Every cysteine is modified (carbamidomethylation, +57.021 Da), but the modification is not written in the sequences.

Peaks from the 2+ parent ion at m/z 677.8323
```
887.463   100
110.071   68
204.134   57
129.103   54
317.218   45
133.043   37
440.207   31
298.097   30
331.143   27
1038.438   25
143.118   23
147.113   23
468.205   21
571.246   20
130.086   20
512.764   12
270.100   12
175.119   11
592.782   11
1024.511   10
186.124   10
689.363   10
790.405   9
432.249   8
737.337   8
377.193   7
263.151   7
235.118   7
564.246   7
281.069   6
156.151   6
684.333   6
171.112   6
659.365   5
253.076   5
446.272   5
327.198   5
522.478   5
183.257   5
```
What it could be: {"AVCHPTAWDLGK": "confident, 99%"}
Elemental formula: C60H91N17O17S | Calculated monoisotopic mass: 1353.6500 Da | Error: +0.1 ppm | Matched intensity: 90% | Bond coverage: 10 of 11 | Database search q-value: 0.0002 | Protein: Angiotensin-converting enzyme 2 (ACE2, Q9BYF1) | Residues the ladder does not order: A1-V2
Fragment assignments: 887.463 = y8 | 110.071 = imm(H) | 204.134 = y2 | 129.103 = y1-H2O | 317.218 = y3 | 133.043 = imm(C(cam)) | 440.207 = a4 | 298.097 = internal-CH | 331.143 = b3 | 1038.438 = b9 | 143.118 = a2 | 147.113 = y1 | 468.205 = b4 | 571.246 = internal-PTAWD | 130.086 = y1-NH3 | 512.764 = y9++ | 270.100 = internal-CH-CO | 592.782 = y10++ | 1024.511 = y9 | 186.124 = y2-H2O | 689.363 = y6 | 790.405 = y7 | 432.249 = y4 | 737.337 = b7 | 235.118 = internal-HP | 684.333 = internal-PTAWDL | 171.112 = b2

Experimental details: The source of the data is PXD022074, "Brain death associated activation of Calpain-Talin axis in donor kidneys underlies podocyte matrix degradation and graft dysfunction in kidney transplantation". The sample derives from Homo sapiens. Digested with trypsin. Spectra from Q Exactive HF.